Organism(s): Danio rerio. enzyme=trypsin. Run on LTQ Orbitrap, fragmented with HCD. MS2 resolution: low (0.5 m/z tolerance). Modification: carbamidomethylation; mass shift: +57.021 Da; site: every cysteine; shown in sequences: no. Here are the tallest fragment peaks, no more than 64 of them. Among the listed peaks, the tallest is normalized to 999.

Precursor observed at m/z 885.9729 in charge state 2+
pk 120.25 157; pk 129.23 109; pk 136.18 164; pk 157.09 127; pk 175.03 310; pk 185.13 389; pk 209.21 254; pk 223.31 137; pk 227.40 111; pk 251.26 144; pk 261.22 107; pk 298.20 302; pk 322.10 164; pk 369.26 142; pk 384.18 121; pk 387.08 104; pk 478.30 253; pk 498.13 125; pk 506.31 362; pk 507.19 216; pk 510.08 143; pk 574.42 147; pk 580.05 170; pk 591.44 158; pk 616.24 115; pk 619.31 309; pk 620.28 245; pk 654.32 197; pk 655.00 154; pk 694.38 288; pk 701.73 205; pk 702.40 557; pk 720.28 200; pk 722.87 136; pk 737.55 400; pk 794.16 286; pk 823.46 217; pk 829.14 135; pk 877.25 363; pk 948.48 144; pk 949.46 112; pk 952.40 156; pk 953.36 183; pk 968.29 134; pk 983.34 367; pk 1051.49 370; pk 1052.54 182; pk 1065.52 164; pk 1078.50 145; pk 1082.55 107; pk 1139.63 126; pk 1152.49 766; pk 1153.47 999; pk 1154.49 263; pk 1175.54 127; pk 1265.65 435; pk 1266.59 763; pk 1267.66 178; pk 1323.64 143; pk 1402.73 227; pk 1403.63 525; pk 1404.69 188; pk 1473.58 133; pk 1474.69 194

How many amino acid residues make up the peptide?
It has 15 residues.

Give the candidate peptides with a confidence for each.
AIIAHLTVEEIYQDR, probability 0.99

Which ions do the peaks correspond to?
- y9, 1152.49
- y10, 1265.65
- y12 2+, 737.55
- b2, 185.13
- y8, 1051.49
- prec-H2O 2+, 877.25
- b5, 506.31
- y1, 175.03
- b6, 619.31
- b3, 298.20
- y5, 694.38
- y13 2+, 794.16
- a5, 478.30
- y11, 1402.73
- y6, 823.46
- y8 M+1, 1052.54
- imm Y, 136.18
- a6, 591.44
- y7, 952.40
- b9, 948.48
- b4, 369.26
- y12, 1473.58
- a2 or y1-H2O, 157.09

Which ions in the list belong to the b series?
b2, b3, b4, b5, b6 and b9.